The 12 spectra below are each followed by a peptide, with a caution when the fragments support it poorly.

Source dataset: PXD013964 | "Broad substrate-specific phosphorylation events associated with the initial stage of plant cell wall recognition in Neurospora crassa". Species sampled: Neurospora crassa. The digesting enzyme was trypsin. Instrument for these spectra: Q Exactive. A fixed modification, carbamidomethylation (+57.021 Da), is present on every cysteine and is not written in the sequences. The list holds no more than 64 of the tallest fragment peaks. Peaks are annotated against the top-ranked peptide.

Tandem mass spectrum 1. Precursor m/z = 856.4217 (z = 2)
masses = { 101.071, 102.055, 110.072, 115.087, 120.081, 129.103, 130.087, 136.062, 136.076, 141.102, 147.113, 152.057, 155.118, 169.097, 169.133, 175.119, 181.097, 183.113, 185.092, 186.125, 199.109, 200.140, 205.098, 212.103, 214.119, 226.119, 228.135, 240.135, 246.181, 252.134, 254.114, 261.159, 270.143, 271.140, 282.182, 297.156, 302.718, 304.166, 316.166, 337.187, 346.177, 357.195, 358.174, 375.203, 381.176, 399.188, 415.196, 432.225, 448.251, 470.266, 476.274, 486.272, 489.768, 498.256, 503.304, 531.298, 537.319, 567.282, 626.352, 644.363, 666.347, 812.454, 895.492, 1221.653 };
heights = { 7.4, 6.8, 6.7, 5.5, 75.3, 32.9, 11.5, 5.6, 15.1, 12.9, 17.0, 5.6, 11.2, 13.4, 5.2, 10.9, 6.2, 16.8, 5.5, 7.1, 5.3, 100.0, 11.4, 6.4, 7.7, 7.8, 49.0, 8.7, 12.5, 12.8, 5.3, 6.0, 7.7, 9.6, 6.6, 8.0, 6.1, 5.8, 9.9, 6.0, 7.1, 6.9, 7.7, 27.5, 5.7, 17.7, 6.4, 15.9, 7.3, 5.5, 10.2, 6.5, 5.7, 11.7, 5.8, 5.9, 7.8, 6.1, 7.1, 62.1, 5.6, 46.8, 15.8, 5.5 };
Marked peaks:
  102.055 imm. E
  120.081 imm. F
  129.103 y1-H2O
  130.087 y1-NH3
  141.102 int PA-CO
  147.113 y1
  169.097 int PA
  200.140 a2
  205.098 int FG
  228.135 b2
  240.135 int APA
  246.181 y2
  252.134 int PAT-H2O
  261.159 int LF
  270.143 int PAT
  304.166 int FGV
  337.187 int PAPA
  357.195 b3-H2O
  358.174 b3-NH3
  375.203 b3
  399.188 int PATE
  415.196 b4-NH3
  432.225 b4
  448.251 y9-H3PO4++
  476.274 y4
  498.256 int PATEV
  531.298 b5
  567.282 int PAPATE
  626.352 y6-H2O
  644.363 y6
  812.454 y8
  895.492 y9-H3PO4
First choice: NLFGVSTT[Phospho]PAPATEVK - 95%

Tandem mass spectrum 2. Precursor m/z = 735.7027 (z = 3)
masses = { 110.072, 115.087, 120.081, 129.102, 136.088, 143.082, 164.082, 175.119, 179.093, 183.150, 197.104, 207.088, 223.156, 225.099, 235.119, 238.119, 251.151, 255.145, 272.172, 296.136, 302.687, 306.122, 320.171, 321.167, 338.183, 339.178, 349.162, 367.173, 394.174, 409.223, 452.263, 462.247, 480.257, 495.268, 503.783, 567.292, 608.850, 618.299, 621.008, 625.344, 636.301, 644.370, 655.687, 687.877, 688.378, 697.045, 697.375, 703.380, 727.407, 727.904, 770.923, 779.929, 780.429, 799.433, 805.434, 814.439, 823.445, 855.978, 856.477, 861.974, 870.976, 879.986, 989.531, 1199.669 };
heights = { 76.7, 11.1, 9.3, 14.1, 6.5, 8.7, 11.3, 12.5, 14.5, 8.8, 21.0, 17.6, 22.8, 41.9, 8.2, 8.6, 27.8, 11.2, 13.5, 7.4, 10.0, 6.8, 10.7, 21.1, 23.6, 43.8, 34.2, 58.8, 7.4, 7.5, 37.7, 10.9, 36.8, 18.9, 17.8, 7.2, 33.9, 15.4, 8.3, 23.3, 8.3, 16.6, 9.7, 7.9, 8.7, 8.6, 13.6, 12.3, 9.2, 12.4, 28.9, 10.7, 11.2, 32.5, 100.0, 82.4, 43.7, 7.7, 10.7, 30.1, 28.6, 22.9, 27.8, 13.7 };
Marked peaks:
  110.072 imm. H
  115.087 a2
  143.082 b2
  175.119 y1
  197.104 int SH-CO
  207.088 int SH-H2O
  223.156 int HL-CO
  225.099 int SH
  251.151 int HL
  255.145 y2-NH3
  272.172 y2
  296.136 int ASH
  320.171 int SHL-H2O
  338.183 int SHL
  339.178 a4
  349.162 b4-H2O
  367.173 b4
  409.223 int ASHL
  452.263 a5
  462.247 b5-H2O
  480.257 b5
  495.268 y8-NH3++
  503.783 y8++
  567.292 b6
  608.850 y10++
  625.344 y5
  644.370 y11++
  727.407 y13-H3PO4++
  727.904 y13-H3PO4++ 13C
  770.923 y14-H3PO4++
  814.439 y15-H3PO4++
  870.976 y16-H3PO4++
  989.531 y8-NH3
  1199.669 y10-NH3
First choice: AASHLSSPS[Phospho]APLPQRPQQPR - 60%; AASHLSS[Phospho]PSAPLPQRPQQPR - 40%

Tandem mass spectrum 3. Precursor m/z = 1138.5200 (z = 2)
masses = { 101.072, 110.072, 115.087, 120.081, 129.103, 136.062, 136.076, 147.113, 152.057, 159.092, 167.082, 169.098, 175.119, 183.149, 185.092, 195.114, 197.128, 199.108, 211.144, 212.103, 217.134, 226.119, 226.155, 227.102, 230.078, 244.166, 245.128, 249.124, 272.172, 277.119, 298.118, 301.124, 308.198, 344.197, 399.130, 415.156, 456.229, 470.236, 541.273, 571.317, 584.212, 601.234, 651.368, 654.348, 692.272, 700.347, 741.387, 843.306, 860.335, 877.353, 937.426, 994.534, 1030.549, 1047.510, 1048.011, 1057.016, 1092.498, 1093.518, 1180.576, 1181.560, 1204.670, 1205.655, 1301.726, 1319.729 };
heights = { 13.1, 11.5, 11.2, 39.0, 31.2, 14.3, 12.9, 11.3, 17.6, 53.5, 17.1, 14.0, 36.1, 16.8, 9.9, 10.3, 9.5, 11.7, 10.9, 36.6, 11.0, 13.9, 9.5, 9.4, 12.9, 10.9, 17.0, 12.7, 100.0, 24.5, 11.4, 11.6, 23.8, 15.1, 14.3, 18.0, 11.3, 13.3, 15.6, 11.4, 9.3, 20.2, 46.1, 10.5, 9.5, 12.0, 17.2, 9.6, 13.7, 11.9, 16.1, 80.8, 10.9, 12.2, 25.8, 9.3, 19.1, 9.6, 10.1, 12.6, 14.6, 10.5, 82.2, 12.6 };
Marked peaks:
  120.081 imm. F
  159.092 imm. W
  169.098 int AP
  175.119 y1
  183.149 int PL-CO
  195.114 int PP
  211.144 int PL
  230.078 int ND
  249.124 a2
  272.172 y2
  277.119 b2
  308.198 int PPL
  415.156 int NDNA
  470.236 y4-H3PO4
  541.273 y5-H3PO4
  651.368 y13-H3PO4++
  654.348 y6-H3PO4
  692.272 b5
  700.347 y13++
  741.387 y7-H3PO4
  860.335 b7-NH3
  877.353 b7
  994.534 y10-H3PO4
  1092.498 y10
  1204.670 y12-H3PO4
  1301.726 y13-H3PO4
First choice: FEWNDNAPPLPGVSLAES[Phospho]PR - 99%

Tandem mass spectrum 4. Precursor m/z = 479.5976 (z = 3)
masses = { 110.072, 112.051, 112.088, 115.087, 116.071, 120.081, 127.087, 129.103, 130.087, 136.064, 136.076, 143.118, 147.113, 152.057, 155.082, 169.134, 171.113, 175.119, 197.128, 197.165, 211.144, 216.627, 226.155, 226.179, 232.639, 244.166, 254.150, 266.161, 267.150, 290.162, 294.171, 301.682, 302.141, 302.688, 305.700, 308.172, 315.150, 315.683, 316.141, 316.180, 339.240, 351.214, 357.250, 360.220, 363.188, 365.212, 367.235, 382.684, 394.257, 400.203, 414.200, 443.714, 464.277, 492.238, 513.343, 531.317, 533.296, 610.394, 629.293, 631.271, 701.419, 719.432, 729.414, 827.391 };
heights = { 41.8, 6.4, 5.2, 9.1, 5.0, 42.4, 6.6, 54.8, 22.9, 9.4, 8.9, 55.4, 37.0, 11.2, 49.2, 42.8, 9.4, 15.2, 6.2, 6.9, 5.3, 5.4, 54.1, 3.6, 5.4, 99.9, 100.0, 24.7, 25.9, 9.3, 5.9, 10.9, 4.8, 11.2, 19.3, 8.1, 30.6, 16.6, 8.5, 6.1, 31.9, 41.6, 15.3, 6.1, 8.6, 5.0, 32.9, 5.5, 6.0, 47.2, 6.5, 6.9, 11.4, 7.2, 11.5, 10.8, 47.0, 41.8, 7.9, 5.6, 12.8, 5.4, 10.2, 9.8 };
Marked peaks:
  110.072 imm. H
  112.088 imm. R-NH3
  127.087 int PG-CO
  129.103 y1-H2O
  130.087 y1-NH3
  143.118 a2
  147.113 y1
  155.082 int PG
  169.134 int PV-CO
  171.113 b2
  197.128 int PV
  211.144 int LP
  226.155 y2-H2O
  232.639 b4++
  244.166 y2
  254.150 int VPG
  267.150 b5-H3PO4++
  290.162 b3-H2O
  305.700 y6++
  308.172 b3
  316.141 b5++
  339.240 y3-H2O
  357.250 y3
  365.212 b7-H3PO4++
  367.235 int PGVL
  414.200 b7++
  464.277 b4
  513.343 y5
  533.296 b5-H3PO4
  610.394 y6
  631.271 b5
  729.414 b7-H3PO4
  827.391 b7
First choice: GLHRS[Phospho]PVPGVLPK - 99%

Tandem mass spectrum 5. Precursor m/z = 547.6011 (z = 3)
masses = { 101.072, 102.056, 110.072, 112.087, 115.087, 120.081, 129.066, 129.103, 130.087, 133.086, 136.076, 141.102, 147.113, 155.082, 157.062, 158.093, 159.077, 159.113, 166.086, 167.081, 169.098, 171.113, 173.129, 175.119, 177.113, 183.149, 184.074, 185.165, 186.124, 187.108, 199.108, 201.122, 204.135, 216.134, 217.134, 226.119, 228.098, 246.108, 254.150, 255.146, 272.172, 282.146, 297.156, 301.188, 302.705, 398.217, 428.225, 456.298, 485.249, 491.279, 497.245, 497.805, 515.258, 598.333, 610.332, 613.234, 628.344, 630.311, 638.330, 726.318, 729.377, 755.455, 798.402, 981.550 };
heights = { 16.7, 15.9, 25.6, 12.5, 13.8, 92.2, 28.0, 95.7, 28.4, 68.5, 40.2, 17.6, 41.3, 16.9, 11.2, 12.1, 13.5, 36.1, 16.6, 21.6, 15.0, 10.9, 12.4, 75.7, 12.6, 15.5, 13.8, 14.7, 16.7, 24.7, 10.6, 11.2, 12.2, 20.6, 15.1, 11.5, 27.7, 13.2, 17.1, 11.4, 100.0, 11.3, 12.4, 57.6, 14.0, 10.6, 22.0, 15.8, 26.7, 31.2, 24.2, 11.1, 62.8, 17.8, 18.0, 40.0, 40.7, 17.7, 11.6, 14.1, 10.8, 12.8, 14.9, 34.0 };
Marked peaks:
  102.056 imm. E
  112.087 imm. R-NH3
  158.093 y1-NH3
  175.119 y1
  199.108 b2-NH3
  216.134 b2
  255.146 y2-NH3
  272.172 y2
  428.225 y4-H3PO4
  497.245 y9-H2O++
  515.258 y5-H3PO4
  613.234 y5
  628.344 y6-H3PO4
  630.311 b6
  726.318 y6
  729.377 b7
  798.402 b8-H2O
First choice: SKIGEDVSVISSS[Phospho]PR - 85%; SKIGEDVSVISS[Phospho]SPR - 10%

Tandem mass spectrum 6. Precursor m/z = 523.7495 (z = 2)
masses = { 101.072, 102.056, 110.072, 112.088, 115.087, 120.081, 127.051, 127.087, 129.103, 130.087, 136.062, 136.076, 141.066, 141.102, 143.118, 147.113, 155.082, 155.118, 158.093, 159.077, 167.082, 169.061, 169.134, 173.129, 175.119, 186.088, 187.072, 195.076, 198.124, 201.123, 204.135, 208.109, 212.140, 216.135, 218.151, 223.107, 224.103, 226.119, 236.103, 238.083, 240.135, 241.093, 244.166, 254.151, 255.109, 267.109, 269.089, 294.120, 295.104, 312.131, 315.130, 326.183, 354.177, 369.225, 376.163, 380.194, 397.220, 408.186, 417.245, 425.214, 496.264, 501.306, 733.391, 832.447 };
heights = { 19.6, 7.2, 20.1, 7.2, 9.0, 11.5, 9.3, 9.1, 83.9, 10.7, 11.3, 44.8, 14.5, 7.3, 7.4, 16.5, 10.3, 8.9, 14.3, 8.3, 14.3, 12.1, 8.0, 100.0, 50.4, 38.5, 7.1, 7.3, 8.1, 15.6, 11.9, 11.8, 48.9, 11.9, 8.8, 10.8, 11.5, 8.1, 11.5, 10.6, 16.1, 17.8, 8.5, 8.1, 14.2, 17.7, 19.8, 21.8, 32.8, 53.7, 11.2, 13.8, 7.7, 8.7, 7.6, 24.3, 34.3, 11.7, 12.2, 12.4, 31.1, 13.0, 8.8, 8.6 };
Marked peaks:
  129.103 y1-H2O
  130.087 y1-NH3
  136.076 imm. Y
  147.113 y1
  198.124 b2-H2O
  204.135 y2
  216.135 b2
  501.306 y5
  733.391 y7-H3PO4
First choice: SKS[Phospho]YPSLGK - 60%; S[Phospho]KSYPSLGK - 25%

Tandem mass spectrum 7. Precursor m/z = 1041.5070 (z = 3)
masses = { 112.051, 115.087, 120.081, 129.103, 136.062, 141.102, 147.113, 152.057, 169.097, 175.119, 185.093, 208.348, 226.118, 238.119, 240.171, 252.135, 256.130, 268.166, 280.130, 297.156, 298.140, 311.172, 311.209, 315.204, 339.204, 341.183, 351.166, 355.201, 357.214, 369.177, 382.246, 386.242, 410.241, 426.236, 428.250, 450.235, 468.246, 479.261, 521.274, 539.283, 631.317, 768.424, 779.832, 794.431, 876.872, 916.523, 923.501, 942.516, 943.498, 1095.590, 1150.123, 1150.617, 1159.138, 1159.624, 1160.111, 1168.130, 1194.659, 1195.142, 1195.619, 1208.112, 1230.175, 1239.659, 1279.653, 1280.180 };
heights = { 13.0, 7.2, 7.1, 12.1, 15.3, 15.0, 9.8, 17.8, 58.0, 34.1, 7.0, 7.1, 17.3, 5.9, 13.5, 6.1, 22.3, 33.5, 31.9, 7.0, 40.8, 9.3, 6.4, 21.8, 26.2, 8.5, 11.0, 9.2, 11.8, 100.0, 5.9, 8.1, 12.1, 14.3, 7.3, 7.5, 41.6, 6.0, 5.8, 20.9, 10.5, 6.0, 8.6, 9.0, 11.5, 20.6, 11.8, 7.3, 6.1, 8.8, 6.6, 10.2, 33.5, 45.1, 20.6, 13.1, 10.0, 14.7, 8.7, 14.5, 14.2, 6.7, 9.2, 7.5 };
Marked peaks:
  175.119 y1
  238.119 int SPA-H2O
  256.130 int SPA
  268.166 int PAV
  280.130 b3-H2O
  297.156 int APQ
  298.140 b3
  339.204 int PAVA
  341.183 a4
  351.166 b4-H2O
  355.201 int SPAV
  369.177 b4
  410.241 y8++
  450.235 b5-H2O
  468.246 b5
  521.274 b6-H2O
  539.283 b6
  916.523 y9
  1208.112 y23-H3PO4++
First choice: [Acetyl]-ASPAVAAPQANGVTTLS[Phospho]RPQS[Phospho]PASVTSAKR - 45%; [Acetyl]-ASPAVAAPQANGVTT[Phospho]LSRPQS[Phospho]PASVTSAKR - 15%; [Acetyl]-ASPAVAAPQANGVT[Phospho]TLSRPQS[Phospho]PASVTSAKR - 10%

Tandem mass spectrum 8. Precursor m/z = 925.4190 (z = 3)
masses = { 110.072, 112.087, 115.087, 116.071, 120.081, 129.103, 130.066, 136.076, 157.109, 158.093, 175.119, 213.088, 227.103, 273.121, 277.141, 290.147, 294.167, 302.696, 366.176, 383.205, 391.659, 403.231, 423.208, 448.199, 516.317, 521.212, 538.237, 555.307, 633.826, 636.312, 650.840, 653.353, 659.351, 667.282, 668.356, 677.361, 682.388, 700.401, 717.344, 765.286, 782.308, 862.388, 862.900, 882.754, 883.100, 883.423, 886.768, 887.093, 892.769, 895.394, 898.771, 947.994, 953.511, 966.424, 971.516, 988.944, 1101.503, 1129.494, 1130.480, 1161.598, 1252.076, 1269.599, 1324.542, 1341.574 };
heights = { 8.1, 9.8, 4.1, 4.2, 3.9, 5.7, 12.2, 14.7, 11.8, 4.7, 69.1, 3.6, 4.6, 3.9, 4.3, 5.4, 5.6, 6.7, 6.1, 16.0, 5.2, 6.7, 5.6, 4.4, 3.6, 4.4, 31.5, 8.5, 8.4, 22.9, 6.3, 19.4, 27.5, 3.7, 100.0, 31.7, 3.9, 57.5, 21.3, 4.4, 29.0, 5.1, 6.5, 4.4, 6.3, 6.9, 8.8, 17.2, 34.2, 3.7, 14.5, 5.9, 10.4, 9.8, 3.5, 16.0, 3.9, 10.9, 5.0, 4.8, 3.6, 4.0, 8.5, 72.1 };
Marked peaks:
  110.072 imm. H
  112.087 imm. R-NH3
  136.076 imm. Y
  157.109 y1-H2O
  158.093 y1-NH3
  175.119 y1
  213.088 int PD
  227.103 int PE
  273.121 y2-NH3
  277.141 b2-NH3
  290.147 y2
  294.167 b2
  383.205 int PER
  391.659 b6++
  403.231 y3
  423.208 b3
  448.199 b7++
  516.317 y4
  521.212 b4-NH3
  538.237 b4
  555.307 y10-H3PO4++
  667.282 b5
  668.356 y12-H3PO4++
  682.388 y6-H2O
  700.401 y6
  717.344 y12++
  765.286 b6-NH3
  782.308 b6
  862.388 b14++
  892.769 parent-H3PO4+++
  895.394 b7
  947.994 y17-H3PO4++
  953.511 y9-H3PO4
  966.424 b8
  988.944 b17-H3PO4++
  1101.503 a9
  1129.494 b9
  1324.542 b11-NH3
  1341.574 b11
First choice: RHEDEDLAYPDPERPSS[Phospho]PSLLDR - 95%

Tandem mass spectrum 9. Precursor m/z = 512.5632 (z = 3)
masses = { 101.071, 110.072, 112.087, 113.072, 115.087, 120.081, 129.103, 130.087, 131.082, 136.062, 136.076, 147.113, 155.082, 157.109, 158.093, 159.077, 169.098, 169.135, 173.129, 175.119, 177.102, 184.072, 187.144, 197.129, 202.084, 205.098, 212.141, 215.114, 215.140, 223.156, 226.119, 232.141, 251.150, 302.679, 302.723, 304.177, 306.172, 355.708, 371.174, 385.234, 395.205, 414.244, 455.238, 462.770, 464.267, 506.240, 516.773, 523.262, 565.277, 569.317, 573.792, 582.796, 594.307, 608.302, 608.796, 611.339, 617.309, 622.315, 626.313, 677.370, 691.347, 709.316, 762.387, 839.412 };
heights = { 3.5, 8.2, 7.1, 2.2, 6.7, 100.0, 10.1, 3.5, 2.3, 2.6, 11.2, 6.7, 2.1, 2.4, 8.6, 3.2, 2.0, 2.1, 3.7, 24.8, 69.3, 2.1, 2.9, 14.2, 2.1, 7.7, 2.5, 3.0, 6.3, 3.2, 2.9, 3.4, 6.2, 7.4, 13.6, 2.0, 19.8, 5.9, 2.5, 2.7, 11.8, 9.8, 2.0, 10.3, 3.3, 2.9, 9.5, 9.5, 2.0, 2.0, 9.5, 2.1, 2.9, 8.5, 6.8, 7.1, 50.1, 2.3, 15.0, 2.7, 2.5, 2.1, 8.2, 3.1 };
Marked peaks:
  101.071 imm. Q
  112.087 imm. R-NH3
  120.081 imm. F
  136.076 imm. Y
  157.109 y1-H2O
  158.093 y1-NH3
  175.119 y1
  177.102 a2
  184.072 int SN-H2O
  202.084 int SN
  205.098 b2
  215.114 y2-NH3
  232.141 y2
  395.205 y3
  506.240 y4-NH3
  516.773 y9-H3PO4++
  523.262 y4
  573.792 y10-H3PO4++
  617.309 y11-H3PO4++
  691.347 y6-H3PO4
  762.387 y7-H3PO4
First choice: GFSNNRAS[Phospho]VQYGR - 99%

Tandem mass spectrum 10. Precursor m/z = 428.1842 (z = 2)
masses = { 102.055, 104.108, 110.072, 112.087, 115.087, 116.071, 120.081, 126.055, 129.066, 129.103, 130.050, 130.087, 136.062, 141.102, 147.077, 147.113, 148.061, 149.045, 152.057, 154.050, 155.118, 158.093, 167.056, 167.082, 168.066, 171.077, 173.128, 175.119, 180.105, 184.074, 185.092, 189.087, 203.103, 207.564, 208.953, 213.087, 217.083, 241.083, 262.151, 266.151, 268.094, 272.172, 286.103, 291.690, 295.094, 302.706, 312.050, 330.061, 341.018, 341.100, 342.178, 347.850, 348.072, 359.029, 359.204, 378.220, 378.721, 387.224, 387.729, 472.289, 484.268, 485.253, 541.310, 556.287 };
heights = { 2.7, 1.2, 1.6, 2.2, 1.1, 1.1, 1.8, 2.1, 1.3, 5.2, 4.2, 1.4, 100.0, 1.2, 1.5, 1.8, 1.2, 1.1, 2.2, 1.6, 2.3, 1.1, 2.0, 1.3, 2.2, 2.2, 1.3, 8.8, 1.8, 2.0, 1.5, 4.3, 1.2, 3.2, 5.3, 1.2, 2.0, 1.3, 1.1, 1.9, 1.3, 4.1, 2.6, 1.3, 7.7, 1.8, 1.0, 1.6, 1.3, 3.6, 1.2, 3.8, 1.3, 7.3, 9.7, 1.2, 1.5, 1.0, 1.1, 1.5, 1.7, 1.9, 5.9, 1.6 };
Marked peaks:
  102.055 imm. E
  112.087 imm. R-NH3
  158.093 y1-NH3
  175.119 y1
  189.087 a2
  217.083 b2
  262.151 y2
  286.103 b3-H3PO4
  342.178 y3-NH3
  359.204 y3
  472.289 y4
  541.310 y5-H3PO4
First choice: SES[Phospho]LPSR - 98%

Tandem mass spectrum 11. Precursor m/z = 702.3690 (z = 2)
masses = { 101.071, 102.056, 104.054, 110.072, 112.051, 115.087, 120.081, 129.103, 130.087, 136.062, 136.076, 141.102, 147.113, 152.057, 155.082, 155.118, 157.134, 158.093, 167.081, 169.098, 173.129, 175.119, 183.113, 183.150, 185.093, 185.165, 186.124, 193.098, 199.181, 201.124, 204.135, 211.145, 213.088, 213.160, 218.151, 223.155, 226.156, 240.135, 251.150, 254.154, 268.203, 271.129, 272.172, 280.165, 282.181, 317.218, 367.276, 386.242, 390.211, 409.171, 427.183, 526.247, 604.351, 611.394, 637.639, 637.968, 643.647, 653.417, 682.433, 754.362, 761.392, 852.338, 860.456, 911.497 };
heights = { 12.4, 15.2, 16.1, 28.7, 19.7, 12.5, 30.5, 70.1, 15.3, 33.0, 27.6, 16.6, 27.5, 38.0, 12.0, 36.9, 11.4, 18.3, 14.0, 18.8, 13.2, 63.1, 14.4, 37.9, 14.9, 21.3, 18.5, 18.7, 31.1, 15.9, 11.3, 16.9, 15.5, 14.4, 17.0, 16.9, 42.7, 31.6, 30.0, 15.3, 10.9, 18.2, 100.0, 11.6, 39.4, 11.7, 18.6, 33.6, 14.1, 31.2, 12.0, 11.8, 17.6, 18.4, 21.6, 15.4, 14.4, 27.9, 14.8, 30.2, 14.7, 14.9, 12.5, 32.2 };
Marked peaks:
  129.103 y1-H2O
  130.087 y1-NH3
  147.113 y1
  185.165 a2
  201.124 y2-NH3
  213.160 b2
  218.151 y2
  282.181 b3-H3PO4
  386.242 y4
  611.394 y6
  682.433 y7
  911.497 y10
First choice: VLS[Phospho]IGGDAPKPAAK - 99%

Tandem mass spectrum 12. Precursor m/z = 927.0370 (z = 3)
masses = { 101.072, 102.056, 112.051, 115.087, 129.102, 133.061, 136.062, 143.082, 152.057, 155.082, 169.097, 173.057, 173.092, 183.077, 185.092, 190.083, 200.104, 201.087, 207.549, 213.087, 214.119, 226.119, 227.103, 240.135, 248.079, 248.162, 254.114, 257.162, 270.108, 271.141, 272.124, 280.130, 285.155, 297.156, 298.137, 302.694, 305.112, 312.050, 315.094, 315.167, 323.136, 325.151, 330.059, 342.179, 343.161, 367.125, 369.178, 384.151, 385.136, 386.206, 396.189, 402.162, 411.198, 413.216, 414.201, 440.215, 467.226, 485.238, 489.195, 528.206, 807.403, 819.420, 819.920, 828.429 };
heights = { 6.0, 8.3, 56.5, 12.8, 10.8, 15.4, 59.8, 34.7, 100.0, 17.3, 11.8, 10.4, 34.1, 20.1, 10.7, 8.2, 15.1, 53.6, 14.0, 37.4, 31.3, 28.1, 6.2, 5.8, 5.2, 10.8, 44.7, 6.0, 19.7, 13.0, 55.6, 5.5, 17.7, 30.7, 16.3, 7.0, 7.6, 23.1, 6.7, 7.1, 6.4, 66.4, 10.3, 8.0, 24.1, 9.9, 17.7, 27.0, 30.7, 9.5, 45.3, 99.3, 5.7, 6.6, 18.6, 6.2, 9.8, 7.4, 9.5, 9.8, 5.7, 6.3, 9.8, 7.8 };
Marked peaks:
  101.072 imm. Q
  102.056 a1
  115.087 int AA-CO
  133.061 y1
  143.082 int AA
  173.057 y2-NH3
  173.092 a2
  183.077 b2-H2O
  185.092 int SP
  190.083 y2
  200.104 int AQ
  201.087 b2
  213.087 int PD
  214.119 int AAA
  254.114 b3-H2O
  270.108 int PDG
  271.141 int AAQ
  272.124 b3
  285.155 int ING
  305.112 y3
  315.167 a4
  325.151 b4-H2O
  342.179 int AAAQ
  343.161 b4
  384.151 y4-H2O
  385.136 y4-NH3
  386.206 a5
  396.189 b5-H2O
  402.162 y4
  414.201 b5
  467.226 b6-H2O
  485.238 b6
  489.195 y5
  528.206 y6-H2O
First choice: EAAAAAQAGT[Phospho]PTTSHS[Phospho]HQEINGSPDGN - 15%; EAAAAAQAGT[Phospho]PTTS[Phospho]HSHQEINGSPDGN - 15%; EAAAAAQAGT[Phospho]PT[Phospho]TSHSHQEINGSPDGN - 10%; EAAAAAQAGT[Phospho]PTTSHSHQEINGS[Phospho]PDGN - 5%